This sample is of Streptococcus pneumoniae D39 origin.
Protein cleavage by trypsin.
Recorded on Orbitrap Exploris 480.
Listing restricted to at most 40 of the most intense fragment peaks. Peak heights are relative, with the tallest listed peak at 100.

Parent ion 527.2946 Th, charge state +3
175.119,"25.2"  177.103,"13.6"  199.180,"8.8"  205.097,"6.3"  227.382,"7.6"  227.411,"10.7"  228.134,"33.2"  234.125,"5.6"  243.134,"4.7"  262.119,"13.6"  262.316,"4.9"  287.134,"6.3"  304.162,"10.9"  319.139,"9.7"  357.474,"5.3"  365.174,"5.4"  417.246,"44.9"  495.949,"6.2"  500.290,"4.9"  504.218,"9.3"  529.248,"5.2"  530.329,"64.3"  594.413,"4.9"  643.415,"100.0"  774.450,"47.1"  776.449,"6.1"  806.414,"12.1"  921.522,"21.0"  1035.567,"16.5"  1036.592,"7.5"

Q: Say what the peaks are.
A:
y1 175.119
internal GF-CO 177.103
internal GF 205.097
b3 228.134
internal FN-CO 234.125
internal LE 243.134
internal FN 262.119
y2-NH3 287.134
y2 304.162
internal GFN 319.139
y3 417.246
y4 530.329
y5 643.415
y6 774.450
b8 806.414
y7 921.522
y8 1035.567

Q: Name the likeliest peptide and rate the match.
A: GGILGFNFMLLLER, 0.99

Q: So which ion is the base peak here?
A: The peak at m/z 643.415 comes from y5, that is, the last 5 residues (LLLER), charge 1+.

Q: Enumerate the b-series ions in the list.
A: b3 and b8.

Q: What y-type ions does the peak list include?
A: y1, y2, y3, y4, y5, y6, y7 and y8.